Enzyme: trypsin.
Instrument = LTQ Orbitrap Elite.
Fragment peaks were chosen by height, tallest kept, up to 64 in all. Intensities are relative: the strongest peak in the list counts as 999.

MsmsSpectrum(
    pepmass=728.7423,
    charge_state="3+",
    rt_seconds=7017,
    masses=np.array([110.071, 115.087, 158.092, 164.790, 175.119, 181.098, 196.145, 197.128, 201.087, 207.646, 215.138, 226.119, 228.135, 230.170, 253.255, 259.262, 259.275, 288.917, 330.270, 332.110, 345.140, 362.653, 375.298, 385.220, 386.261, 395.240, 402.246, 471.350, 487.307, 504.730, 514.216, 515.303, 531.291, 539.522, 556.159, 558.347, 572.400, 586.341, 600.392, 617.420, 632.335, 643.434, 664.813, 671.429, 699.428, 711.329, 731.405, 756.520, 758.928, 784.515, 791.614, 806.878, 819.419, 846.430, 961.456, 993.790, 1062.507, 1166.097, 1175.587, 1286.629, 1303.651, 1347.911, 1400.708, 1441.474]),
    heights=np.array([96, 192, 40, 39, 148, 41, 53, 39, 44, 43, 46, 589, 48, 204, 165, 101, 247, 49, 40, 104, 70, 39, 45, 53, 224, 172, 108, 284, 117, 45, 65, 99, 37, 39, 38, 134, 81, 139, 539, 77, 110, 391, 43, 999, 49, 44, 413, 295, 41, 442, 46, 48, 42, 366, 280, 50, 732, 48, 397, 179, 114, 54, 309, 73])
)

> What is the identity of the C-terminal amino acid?
R (arginine).

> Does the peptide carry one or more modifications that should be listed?
Yes - a TMT 6/10/11-plex tag on K2.

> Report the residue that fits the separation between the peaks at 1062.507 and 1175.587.
Peak-to-peak difference 113.080; matches leucine or isoleucine (L/I), residue mass 113.084.

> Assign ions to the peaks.
175.12 is y1, 402.25 is y3, 531.29 is y4, 632.34 is y5, 731.41 is y6, 846.43 is y7, 961.46 is y8, 1062.51 is y9, 1175.59 is y10, 1303.65 is y11, 1400.71 is y12, 471.35 is b2, 600.39 is b3, 671.43 is b4, 784.52 is b5, 158.09 is y1-NH3, 385.22 is y3-NH3, 1286.63 is y11-NH3, 572.40 is a3, 643.43 is a4, 756.52 is a5, 197.13 is IT-H2O internal, 201.09 is EA internal, 215.14 is IT internal, 226.12 is PQ internal, 228.14 is NI internal, 332.11 is TDD internal, 345.14 is TEN internal, 487.31 is K(tmt)E internal, 558.35 is K(tmt)EA internal, 230.17 is cleaved tag

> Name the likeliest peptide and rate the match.
IK(tmt)EALPQITDDVTENIR
ID confidence: 99%